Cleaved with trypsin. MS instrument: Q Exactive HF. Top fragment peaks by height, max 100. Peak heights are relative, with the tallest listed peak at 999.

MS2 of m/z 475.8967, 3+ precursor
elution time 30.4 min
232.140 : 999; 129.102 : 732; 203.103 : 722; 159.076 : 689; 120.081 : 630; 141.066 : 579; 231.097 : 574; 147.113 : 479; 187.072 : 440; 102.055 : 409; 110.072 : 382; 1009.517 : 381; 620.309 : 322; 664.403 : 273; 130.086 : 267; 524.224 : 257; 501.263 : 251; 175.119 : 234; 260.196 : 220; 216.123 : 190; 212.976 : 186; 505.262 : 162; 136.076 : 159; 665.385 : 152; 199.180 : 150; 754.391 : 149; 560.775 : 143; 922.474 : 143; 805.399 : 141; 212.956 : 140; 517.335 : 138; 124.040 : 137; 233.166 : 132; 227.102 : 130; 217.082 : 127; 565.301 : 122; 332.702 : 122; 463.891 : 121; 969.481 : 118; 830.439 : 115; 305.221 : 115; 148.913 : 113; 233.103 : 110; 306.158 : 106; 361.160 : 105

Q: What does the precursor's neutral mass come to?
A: First m/z − 1.00728, then × 3: 1424.668 Da.

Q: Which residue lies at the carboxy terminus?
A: K, that is, lysine.

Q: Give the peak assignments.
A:
102.055,imm E
120.081,imm F
129.102,y1-H2O
130.086,y1-NH3
147.113,y1
159.076,a2
187.072,b2
260.196,y2
332.702,y5++
505.262,y8++
517.335,y4
560.775,y9-H2O++
620.309,y10++
664.403,y5
922.474,y7
1009.517,y8

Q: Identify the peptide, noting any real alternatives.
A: GETESEEFEKLK
Confidence in the match: 0.99

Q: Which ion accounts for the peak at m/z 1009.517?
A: Peak m/z 1009.517 -> y8: the last 8 residues (SEEFEKLK), charge 1+.

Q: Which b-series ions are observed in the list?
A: b2.

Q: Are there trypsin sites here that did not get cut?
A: Yes: after K10 (1 in all).